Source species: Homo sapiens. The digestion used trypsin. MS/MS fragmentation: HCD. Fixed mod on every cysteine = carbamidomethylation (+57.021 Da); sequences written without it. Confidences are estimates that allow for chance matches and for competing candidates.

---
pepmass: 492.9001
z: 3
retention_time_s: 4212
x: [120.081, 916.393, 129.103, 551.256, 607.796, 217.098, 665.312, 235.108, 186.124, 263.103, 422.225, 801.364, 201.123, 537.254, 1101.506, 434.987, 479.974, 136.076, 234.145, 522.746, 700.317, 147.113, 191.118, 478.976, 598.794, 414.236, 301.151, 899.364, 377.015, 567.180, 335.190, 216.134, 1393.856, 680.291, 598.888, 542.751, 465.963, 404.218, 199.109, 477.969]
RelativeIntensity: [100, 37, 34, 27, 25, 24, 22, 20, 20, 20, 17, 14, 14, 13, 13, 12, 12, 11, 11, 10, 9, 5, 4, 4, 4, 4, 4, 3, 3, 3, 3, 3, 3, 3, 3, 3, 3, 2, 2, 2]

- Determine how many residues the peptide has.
  13 residues in total.

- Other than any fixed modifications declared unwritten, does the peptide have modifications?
  No, none.

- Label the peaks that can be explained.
  147.11 = y1 +K, 234.15 = y2 +S, 335.19 = y3 +T, 422.23 = y4 +S, 537.25 = y5 +D, 700.32 = y6 +Y, 801.36 = y7 +T, 916.39 = y8 +D, 522.75 = y9++ +K, 1101.51 = y10 +G, 551.26 = y10++, 607.80 = y11++ +I, 665.31 = y12++ +D, 263.10 = b2 +FD, 129.10 = y1-H2O, 216.13 = y2-H2O, 404.22 = y4-H2O, 899.36 = y8-NH3, 598.79 = y11-H2O++, 235.11 = a2, 186.12 = GK internal, 301.15 = GKD internal, 414.24 = DIGK internal, 120.08 = imm F, 136.08 = imm Y

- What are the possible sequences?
  FDIGKDTYDSTSK (confidence 0.99)

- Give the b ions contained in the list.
  b2.

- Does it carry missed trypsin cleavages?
  After K5; 1 in total.

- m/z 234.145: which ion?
  Assignment for m/z 234.145: y2, i.e. the last 2 residues (SK), charge 1+.